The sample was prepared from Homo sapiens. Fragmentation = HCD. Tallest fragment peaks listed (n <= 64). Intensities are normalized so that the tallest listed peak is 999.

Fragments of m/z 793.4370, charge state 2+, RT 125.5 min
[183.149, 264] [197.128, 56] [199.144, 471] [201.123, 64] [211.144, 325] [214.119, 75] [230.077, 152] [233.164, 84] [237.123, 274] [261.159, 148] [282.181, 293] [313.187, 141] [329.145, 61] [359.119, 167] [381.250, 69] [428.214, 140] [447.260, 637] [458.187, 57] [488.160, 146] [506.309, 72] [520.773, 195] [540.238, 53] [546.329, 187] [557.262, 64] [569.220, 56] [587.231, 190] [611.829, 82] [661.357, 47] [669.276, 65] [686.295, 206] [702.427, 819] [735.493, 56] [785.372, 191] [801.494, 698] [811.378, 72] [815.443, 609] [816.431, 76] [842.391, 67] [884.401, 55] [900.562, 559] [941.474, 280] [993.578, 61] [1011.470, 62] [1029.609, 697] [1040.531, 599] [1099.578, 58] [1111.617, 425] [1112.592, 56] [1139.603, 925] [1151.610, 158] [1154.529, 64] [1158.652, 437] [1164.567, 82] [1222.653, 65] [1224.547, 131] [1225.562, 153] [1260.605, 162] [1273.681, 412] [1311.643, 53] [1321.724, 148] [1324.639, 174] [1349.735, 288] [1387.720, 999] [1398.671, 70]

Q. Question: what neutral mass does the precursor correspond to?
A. 1584.859 Da [(m/z − 1.00728) × 2].

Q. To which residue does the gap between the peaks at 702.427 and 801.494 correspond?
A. Difference 99.067, in line with valine (V) (residue mass 99.068).

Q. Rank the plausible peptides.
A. VVNDEEVVRVPLAF, high

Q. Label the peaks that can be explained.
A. 183.149 int PL-CO, 197.128 int VP, 199.144 b2, 211.144 int PL, 214.119 int VN, 230.077 int ND, 237.123 y2, 282.181 int PLA, 313.187 b3, 329.145 int VND, 359.119 int NDE, 381.250 int VPLA, 428.214 b4, 447.260 y4, 458.187 int VNDE, 488.160 int NDEE, 506.309 y9-H2O²⁺, 520.773 b9²⁺, 546.329 y5, 557.262 b5, 669.276 b6-NH3, 686.295 b6, 702.427 y6, 785.372 b7, 801.494 y7, 900.562 y8, 1029.609 y9, 1040.531 b9, 1111.617 a10, 1139.603 b10, 1158.652 y10, 1273.681 y11, 1349.735 b12, 1387.720 y12

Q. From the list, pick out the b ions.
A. b2, b3, b4, b5, b6, b7, b9, b10 and b12.

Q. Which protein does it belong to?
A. Small subunit processome component 20 homolog (UTP20, O75691), residues 1812 to 1825.

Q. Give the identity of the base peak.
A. m/z 1387.720 is identified as y12, representing the last 12 residues (NDEEVVRVPLAF), charge 1+.